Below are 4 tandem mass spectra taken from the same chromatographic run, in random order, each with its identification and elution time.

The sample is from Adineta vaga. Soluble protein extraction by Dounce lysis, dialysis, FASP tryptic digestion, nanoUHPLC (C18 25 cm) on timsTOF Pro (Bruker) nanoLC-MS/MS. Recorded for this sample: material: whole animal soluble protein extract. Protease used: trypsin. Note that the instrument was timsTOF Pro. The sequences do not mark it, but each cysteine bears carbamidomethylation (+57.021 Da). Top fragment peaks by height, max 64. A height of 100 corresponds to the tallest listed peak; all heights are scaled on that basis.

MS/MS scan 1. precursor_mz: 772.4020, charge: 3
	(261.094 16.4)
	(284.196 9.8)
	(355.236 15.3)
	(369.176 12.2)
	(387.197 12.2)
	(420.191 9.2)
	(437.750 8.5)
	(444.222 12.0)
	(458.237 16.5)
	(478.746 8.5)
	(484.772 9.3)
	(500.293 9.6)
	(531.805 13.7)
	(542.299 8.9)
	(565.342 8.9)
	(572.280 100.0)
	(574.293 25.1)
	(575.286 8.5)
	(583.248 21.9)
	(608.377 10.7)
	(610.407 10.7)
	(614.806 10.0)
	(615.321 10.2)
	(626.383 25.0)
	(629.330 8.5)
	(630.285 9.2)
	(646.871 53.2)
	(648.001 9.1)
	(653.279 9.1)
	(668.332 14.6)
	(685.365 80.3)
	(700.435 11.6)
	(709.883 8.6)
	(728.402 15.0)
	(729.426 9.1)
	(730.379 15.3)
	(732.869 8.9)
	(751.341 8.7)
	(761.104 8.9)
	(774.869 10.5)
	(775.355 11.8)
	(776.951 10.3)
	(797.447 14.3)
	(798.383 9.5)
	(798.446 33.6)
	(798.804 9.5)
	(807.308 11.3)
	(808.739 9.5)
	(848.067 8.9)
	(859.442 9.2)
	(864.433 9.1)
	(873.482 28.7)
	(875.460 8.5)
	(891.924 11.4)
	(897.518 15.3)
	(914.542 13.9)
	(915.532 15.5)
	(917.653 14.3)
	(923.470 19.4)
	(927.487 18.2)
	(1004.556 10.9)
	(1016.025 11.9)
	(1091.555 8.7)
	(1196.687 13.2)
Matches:
1. LGLALNFSVFYYEILNAPDR: fairly confident, 90%
Annotated peaks:
284.196: b3
355.236: b4
387.197: y3
458.237: y4
565.342: b6-NH3
572.280: y5
668.332: y6-NH3
685.365: y6
729.426: b7
798.446: y7
897.518: b9-H2O
915.532: b9
927.487: y8
Eluted at 103.2 min

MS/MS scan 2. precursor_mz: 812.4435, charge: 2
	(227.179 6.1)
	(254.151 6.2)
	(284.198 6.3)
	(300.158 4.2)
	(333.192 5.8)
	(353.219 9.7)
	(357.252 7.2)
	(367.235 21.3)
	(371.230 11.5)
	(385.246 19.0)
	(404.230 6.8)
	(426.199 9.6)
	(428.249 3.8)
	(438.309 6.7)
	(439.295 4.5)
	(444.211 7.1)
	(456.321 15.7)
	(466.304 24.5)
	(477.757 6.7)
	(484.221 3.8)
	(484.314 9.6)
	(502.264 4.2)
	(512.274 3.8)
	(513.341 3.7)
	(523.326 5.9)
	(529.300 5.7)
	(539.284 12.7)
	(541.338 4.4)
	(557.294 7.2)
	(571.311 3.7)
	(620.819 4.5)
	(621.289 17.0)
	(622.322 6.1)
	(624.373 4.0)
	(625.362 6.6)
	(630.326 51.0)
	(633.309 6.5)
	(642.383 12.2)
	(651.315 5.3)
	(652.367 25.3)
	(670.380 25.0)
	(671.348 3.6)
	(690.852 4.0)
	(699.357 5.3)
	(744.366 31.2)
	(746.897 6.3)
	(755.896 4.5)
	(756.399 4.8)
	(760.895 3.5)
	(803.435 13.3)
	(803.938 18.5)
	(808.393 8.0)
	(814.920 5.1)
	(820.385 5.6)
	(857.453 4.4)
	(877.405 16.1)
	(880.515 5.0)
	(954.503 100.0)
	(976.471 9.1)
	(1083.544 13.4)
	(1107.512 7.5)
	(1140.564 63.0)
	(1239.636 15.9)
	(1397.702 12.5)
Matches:
1. ILGTVGEPINPEAWK: confident, 99%
Annotated peaks:
227.179: b2
284.198: b3
333.192: y2
357.252: a4
367.235: b4-H2O
371.230: internal LGTV
385.246: b4
404.230: y3
456.321: a5
466.304: b5-H2O
477.757: y8++
484.221: internal PEAW
484.314: b5
513.341: a6
523.326: b6-H2O
541.338: b6
622.322: internal PINPEA
630.326: y5
642.383: a7
652.367: b7-H2O
670.380: b7
690.852: y13-NH3++
699.357: y13++
744.366: y6
746.897: y14-H2O++
755.896: y14++
756.399: y14++ iso1
803.435: precursor-H2O++
803.938: precursor-NH3++
857.453: y7
880.515: b9
954.503: y8
1083.544: y9
1140.564: y10
1239.636: y11
1397.702: y13
Eluted at 68.9 min

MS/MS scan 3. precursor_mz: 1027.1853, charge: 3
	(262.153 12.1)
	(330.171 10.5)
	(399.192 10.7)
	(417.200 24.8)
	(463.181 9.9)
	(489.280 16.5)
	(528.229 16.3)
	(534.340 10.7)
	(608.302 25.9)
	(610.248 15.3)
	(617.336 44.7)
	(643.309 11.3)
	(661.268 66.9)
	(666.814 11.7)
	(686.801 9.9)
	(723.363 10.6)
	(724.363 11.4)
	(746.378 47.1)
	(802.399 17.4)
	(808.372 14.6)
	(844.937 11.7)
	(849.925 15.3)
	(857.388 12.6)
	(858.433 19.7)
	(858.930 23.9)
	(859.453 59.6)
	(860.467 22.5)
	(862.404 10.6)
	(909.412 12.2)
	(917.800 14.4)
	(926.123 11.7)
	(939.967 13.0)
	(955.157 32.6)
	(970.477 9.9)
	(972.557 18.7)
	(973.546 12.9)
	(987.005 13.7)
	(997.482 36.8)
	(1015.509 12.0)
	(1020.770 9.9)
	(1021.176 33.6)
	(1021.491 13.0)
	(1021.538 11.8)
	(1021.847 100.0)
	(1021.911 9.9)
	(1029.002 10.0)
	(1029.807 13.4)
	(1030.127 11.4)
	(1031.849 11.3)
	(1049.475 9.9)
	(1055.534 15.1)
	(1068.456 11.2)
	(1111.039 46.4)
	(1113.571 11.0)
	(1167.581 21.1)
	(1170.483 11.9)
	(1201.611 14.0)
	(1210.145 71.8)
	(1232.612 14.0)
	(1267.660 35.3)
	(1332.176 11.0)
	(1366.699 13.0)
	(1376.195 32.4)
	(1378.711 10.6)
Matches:
1. TELSDDPVIHSHLGTLYDNLLEQNLSR: confident, 99%
Annotated peaks:
262.153: y2
489.280: y4
528.229: b5-H2O
617.336: y5
661.268: b6
746.378: y6
857.388: b8
858.433: b16++
858.930: b16++ iso1
859.453: y7
939.967: b17++
970.477: b9
972.557: y8
987.005: y17++
997.482: b18++
1021.176: precursor-H2O+++
1021.491: precursor-NH3+++
1055.534: y18++
1111.039: b20++
1167.581: b21++
1201.611: y10
1210.145: y21++
1267.660: y22++
Eluted at 78.5 min

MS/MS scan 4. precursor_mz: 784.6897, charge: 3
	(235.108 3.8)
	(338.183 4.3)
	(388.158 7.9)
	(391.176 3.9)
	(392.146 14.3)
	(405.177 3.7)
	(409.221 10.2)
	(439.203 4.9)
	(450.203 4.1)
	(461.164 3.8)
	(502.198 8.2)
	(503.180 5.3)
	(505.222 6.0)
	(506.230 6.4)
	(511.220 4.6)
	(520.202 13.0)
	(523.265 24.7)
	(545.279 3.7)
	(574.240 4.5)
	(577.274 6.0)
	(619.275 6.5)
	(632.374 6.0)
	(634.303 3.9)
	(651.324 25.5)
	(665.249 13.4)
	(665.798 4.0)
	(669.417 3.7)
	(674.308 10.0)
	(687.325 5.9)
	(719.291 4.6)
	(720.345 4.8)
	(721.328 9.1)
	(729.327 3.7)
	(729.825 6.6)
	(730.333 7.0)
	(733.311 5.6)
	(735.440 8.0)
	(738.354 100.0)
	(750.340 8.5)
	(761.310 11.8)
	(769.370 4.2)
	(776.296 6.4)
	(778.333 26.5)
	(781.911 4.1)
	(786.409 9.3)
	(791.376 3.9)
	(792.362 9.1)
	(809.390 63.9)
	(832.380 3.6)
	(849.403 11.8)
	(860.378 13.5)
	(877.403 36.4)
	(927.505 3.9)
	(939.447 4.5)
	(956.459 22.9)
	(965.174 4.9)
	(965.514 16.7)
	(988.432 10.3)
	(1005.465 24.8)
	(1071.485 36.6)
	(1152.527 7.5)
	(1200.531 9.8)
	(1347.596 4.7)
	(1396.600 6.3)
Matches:
1. FGWNCLVQFEDFASQNAYR: confident, 99%
Annotated peaks:
235.108: internal AY
338.183: y2
391.176: b3
392.146: internal FED
405.177: internal QFE
409.221: y3
461.164: internal WNC
505.222: b4
506.230: y4-NH3
520.202: internal QFED
523.265: y4
634.303: y5-NH3
651.324: y5
665.249: b5
665.798: y11-NH3++
674.308: y11++
720.345: y6-H2O
721.328: y6-NH3
729.327: y12-H2O++
729.825: y12-NH3++
730.333: y12-NH3++ iso1
738.354: y6
750.340: a6
761.310: b6-NH3
778.333: b6
791.376: y7-H2O
792.362: y7-NH3
809.390: y7
849.403: a7
860.378: b7-NH3
877.403: b7
956.459: y8
988.432: b8-NH3
1005.465: b8
1071.485: y9
1152.527: b9
1200.531: y10
1347.596: y11
1396.600: b11
Eluted at 91.9 min